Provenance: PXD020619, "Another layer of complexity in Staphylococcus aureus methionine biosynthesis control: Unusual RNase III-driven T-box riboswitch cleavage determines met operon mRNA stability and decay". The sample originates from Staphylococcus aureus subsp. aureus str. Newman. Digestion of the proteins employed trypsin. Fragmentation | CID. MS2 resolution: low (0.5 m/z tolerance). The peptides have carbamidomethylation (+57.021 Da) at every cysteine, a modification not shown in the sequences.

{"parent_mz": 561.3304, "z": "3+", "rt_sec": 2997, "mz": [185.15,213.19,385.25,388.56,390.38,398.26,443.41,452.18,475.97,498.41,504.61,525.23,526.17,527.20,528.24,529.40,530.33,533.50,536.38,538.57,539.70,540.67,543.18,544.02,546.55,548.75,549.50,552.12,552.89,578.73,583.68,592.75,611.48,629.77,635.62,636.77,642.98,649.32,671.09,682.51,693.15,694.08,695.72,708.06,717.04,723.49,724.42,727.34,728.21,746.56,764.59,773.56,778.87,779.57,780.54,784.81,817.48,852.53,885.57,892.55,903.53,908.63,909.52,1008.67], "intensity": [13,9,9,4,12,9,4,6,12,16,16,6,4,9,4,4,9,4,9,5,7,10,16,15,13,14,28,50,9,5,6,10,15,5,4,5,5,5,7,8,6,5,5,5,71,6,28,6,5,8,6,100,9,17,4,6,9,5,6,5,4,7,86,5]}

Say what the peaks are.
y1+ = 185.15 | y3+ = 385.25 | y7++ = 390.38 | y4+ = 498.41 | b9++ = 536.38 | b10++ = 592.75 | y5+ = 611.48 | y6+ = 682.51 | y12++ = 717.04 | y13++ = 773.56 | y7+ = 779.57 | y7+ iso1 = 780.54 | b7-H2O+ = 885.57 | b7+ = 903.53

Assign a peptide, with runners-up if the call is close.
K(+8)LCR(+10)PETPAIIVTR(+10)
P(correct): 99%
Alternative assignments: -

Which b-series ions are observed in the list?
b7, b9 and b10.

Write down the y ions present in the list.
y1, y3, y4, y5, y6, y7, y12 and y13.

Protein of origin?
HPr kinase/phosphorylase (hprK, A6QF68), residues 75 to 88.

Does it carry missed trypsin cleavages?
No.